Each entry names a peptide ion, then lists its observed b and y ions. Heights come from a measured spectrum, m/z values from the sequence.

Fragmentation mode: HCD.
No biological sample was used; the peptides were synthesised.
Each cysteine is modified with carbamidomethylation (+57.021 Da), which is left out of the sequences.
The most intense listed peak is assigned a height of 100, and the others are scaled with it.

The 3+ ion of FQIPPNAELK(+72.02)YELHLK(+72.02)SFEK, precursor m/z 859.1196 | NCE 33
147.113 8 y1
276.134 100 b2
276.155 3 y2
389.218 8 b3
423.224 3 y3
480.761 2 y7 2+
510.256 10 y4
537.303 2 y8 2+
683.356 7 y10 2+
697.367 4 b6
710.372 14 y5
783.414 2 y11 2+
823.456 11 y6
839.956 8 y12 2+
939.996 4 y14 2+
960.515 9 y7
997.017 5 y15 2+
1045.544 17 y16 2+
1073.599 8 y8
1094.070 78 y17 2+
1150.602 2 b18 2+
1150.612 2 y18 2+
1202.642 7 y9
1365.705 12 y10
1565.821 5 y11
1678.905 8 y12

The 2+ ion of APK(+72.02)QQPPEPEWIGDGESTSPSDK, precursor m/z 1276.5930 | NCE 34
169.097 29 b2
369.213 96 b3
446.225 98 y4
497.272 63 b4
533.257 24 y5
625.330 100 b5
721.336 40 y7
907.400 46 y9
964.431 39 y18 2+
1079.449 45 y11
1378.612 33 y13
1604.708 28 y15
1830.803 29 y17
1927.856 65 y18

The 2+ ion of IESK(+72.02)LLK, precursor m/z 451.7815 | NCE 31
147.113 100 y1
243.134 18 b2
260.197 55 y2
322.187 2 b5 2+
330.166 4 b3
330.718 2 y5 2+
373.281 26 y3
378.729 4 b6 2+
395.239 5 y6 2+
573.397 3 y4
643.366 5 b5
660.429 52 y5
756.450 5 b6
789.472 64 y6